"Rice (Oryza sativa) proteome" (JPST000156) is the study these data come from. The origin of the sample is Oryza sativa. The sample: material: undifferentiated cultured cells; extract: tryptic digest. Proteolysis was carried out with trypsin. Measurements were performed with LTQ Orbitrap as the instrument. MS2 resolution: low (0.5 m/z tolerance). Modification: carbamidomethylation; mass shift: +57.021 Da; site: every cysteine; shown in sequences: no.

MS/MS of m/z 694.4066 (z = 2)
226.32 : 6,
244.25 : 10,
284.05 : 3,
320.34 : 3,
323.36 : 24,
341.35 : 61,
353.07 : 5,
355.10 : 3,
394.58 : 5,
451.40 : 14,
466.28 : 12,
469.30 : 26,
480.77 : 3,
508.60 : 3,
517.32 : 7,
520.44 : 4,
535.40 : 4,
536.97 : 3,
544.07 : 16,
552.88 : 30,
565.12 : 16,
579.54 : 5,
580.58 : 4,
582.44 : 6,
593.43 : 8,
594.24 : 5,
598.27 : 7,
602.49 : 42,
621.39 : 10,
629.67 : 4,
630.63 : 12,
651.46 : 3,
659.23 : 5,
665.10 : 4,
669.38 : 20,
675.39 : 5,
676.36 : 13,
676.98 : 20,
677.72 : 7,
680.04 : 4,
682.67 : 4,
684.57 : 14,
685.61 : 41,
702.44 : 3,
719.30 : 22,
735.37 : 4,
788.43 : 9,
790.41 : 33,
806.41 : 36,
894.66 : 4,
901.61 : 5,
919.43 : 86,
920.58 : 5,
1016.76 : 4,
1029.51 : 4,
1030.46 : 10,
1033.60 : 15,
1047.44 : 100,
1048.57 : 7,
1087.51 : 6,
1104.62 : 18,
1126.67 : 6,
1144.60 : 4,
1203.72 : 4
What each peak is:
m/z 244.25: y2 +PK
m/z 341.35: y3 +P
m/z 598.27: y5 +EK
m/z 669.38: y6 +A
m/z 806.41: y7 +H
m/z 1033.60: y9 +NL
m/z 517.32: y9(2+)
m/z 1104.62: y10 +A
m/z 552.88: y10(2+)
m/z 1203.72: y11 +V
m/z 602.49: y11(2+)
m/z 284.05: b3 +ALV
m/z 355.10: b4 +A
m/z 582.44: b6 +NL
m/z 719.30: b7 +H
m/z 790.41: b8 +A
m/z 1047.44: b10 +EK
m/z 1144.60: b11 +P
m/z 621.39: b12(2+) +P
m/z 651.46: y6-H2O
m/z 788.43: y7-H2O
m/z 1087.51: y10-NH3
m/z 593.43: y11-H2O(2+)
m/z 702.44: b7-NH3
m/z 1029.51: b10-H2O
m/z 1030.46: b10-NH3
m/z 1126.67: b11-H2O
m/z 469.30: y4 or b5
m/z 919.43: y8 or b9
m/z 685.61: precursor-H2O(2+)
m/z 1048.57: b10+i
Assignment: ALVANLHAEKPPK [confident, 99%]
Formula: C63H106N18O17
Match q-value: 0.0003
Species: Oryza sativa
Neutral mass: 1386.799 Da